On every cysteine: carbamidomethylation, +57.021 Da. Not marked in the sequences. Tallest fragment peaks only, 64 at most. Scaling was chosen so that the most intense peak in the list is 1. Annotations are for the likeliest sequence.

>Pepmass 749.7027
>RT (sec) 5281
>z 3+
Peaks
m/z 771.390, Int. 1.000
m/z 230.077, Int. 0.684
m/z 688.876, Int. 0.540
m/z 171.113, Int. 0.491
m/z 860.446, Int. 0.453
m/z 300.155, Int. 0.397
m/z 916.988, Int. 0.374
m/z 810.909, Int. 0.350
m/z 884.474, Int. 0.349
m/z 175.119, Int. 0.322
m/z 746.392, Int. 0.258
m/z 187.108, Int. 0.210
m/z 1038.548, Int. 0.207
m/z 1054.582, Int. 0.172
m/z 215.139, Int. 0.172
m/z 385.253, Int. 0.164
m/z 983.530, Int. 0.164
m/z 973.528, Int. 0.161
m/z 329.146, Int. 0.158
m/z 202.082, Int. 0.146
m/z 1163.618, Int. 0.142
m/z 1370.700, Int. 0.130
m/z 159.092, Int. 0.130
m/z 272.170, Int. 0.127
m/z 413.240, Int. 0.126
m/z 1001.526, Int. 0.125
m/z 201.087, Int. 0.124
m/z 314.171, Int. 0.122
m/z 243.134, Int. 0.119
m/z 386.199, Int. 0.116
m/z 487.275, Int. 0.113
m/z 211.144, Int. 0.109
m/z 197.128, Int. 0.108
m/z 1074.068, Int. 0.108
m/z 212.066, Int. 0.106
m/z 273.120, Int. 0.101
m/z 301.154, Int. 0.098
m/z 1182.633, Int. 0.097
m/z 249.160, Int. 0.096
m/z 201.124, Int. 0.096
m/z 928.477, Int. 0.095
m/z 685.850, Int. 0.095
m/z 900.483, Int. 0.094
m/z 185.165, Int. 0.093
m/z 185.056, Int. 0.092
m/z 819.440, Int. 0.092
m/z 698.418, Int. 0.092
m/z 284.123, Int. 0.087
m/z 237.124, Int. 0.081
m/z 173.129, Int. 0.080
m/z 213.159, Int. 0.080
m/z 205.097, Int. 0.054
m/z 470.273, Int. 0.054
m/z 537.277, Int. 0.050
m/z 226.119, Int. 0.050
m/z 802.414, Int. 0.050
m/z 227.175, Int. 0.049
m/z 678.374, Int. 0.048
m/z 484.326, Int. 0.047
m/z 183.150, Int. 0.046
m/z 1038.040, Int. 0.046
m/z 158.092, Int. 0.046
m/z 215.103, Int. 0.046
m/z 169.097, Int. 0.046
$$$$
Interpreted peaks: 175.119 (y1) | 537.277 (y4) | 771.390 (y6) | 386.199 (y6²⁺) | 884.474 (y7) | 1054.582 (y9) | 1182.633 (y10) | 1370.700 (y12) | 685.850 (y12²⁺) | 230.077 (b2) | 329.146 (b3) | 158.092 (y1-NH3) | 212.066 (b2-H2O) | 202.082 (a2) | 301.154 (a3) | 273.120 (internal-NSA)
Likeliest peptide: DNVNSALYGMQAVLPHFQSR - very high, 99%
Explained intensity: 34% | Bonds covered: 9 of 19 | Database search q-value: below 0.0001 | Protein match: Oxidoreductase, short chain dehydrogenase/reductase family (MXAN_4206, Q1D4P2) | Residues: 108-127 | Organism: Myxococcus xanthus | Measured neutral mass: 2246.086 Da

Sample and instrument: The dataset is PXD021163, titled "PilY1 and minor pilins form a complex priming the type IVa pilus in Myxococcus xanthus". Material from Myxococcus xanthus DK 1622 was analysed. Recorded for this sample: strain: DK1622 derivative. Digestion enzyme: trypsin. Analysis was carried out on Q Exactive.